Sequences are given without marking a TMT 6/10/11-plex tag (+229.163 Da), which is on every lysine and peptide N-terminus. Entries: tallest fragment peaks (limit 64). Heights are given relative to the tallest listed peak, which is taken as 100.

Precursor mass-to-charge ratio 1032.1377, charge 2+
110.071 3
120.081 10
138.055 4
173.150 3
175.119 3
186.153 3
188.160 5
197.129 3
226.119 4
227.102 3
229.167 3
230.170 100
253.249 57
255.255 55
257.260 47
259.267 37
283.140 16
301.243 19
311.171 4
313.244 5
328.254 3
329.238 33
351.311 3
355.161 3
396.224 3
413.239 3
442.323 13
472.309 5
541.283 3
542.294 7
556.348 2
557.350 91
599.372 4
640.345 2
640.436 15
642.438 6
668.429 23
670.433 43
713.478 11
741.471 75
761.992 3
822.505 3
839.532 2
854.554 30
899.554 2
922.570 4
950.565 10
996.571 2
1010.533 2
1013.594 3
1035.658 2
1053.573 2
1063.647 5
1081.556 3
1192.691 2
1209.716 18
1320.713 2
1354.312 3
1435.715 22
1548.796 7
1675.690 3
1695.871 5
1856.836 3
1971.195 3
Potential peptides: {"VLDLAIPVNKPGQLQ": 0.99}
Monoisotopic mass: 2062.2556 Da | Precursor mass error: +2.5 ppm | Share of listed intensity explained: 58% | Backbone bonds with an ion: 9 of 14 | Observed mass: 2062.261 Da | Peptide ends: one end was not made by the enzyme
Peak labels: 230.170 tag ion, 283.140 int. PGQ, 301.243 a1, 311.171 int. PVN, 329.238 b1, 396.224 int. PGQL, 413.239 int. LDLA, 442.323 b2, 542.294 y5, 557.350 b3, 642.438 a4, 668.429 int. PVNK, 670.433 b4, 713.478 a5, 741.471 b5, 822.505 int. PVNKPG, 854.554 b6, 899.554 y6, 996.571 y7-NH3, 1013.594 y7, 1192.691 y9-NH3, 1209.716 y9

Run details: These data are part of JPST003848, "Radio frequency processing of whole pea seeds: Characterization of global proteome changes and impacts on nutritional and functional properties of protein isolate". The biological material was derived from Lathyrus oleraceus subsp. oleraceus. Sample details: material: seed protein isolate. Enzyme: trypsin. The mass spectrometer used for acquisition was Q Exactive.